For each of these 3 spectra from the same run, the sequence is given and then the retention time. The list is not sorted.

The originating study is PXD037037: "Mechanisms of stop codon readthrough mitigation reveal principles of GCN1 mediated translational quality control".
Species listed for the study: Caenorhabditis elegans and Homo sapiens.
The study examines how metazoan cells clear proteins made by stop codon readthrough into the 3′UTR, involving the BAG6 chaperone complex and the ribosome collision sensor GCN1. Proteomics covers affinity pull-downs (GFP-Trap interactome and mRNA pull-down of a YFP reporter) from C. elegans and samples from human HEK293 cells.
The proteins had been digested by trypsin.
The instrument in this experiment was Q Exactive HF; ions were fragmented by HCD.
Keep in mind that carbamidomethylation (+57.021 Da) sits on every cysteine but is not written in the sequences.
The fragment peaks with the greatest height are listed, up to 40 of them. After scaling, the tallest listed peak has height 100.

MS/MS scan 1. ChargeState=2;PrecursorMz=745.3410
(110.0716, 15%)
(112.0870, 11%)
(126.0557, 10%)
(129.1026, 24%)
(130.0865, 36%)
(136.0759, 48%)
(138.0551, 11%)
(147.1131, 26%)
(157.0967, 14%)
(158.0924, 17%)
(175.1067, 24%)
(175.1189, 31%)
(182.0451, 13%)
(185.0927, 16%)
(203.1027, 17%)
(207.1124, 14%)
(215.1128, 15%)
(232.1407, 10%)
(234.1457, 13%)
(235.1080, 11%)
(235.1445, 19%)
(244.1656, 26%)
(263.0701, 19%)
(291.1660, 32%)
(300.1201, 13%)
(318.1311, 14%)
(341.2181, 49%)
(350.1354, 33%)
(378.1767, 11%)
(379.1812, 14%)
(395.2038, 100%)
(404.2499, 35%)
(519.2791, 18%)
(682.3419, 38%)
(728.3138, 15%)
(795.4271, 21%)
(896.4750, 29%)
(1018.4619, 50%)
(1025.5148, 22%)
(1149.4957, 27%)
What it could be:
1. TTDM[Oxidation]ETIYDLGSK (prob. 0.99)
Ion assignments: 129.1026 (y1-H2O); 130.0865 (y1-NH3); 136.0759 (imm(Y)); 147.1131 (y1); 175.1067 (a2); 185.0927 (b2-H2O); 203.1027 (b2); 234.1457 (y2); 263.0701 (int. DM[Oxidation]); 291.1660 (y3); 300.1201 (b3-H2O); 318.1311 (b3); 404.2499 (y4); 519.2791 (y5); 682.3419 (y6); 795.4271 (y7); 896.4750 (y8); 1025.5148 (y9)
tR = 79.1 min

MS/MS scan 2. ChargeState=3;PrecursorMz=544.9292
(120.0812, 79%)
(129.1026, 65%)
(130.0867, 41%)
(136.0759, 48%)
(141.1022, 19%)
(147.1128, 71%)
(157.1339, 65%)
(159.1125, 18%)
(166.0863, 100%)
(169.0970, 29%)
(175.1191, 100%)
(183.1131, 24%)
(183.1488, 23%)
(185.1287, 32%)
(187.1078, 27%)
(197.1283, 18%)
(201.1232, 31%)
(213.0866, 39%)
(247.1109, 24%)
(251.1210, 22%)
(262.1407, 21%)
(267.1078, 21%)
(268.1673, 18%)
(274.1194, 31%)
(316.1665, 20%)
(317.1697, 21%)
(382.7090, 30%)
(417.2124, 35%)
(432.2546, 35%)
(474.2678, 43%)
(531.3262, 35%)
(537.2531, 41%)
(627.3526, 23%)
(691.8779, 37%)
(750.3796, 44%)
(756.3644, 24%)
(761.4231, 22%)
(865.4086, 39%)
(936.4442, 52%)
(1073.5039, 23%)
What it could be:
1. VM[Oxidation]AIEHADFEGIER (prob. 0.99)
Ion assignments: 120.0812 (imm(F)); 175.1191 (y1); 183.1131 (b2-CH4SO); 247.1109 (b2); 474.2678 (y4); 537.2531 (y9++); 750.3796 (y6); 865.4086 (y7); 936.4442 (y8); 1073.5039 (y9)
tR = 81.3 min

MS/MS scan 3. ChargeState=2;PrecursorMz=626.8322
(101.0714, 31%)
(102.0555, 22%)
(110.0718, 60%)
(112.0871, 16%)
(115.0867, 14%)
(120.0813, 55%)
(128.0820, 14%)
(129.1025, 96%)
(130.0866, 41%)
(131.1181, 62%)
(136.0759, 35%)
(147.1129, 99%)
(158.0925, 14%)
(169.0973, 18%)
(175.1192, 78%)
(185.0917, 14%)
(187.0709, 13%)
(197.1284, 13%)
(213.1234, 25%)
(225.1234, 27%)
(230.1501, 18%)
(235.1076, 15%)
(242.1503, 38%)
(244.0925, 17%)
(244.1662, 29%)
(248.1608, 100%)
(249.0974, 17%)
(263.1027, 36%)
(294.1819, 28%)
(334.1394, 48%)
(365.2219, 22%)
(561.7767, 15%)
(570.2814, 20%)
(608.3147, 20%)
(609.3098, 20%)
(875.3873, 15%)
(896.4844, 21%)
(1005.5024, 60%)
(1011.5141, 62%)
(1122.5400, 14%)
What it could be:
1. LQDTYRLDTK (prob. 0.99)
Ion assignments: 101.0714 (imm(Q)); 112.0871 (imm(R-NH3)); 129.1025 (y1-H2O); 130.0866 (y1-NH3); 136.0759 (imm(Y)); 147.1129 (y1); 225.1234 (b2-NH3); 230.1501 (y2-H2O); 242.1503 (b2); 244.0925 (int. QD); 248.1608 (y2); 561.7767 (y9-NH3++); 896.4844 (y7); 1005.5024 (b8); 1011.5141 (y8); 1122.5400 (y9-NH3)
tR = 45.0 min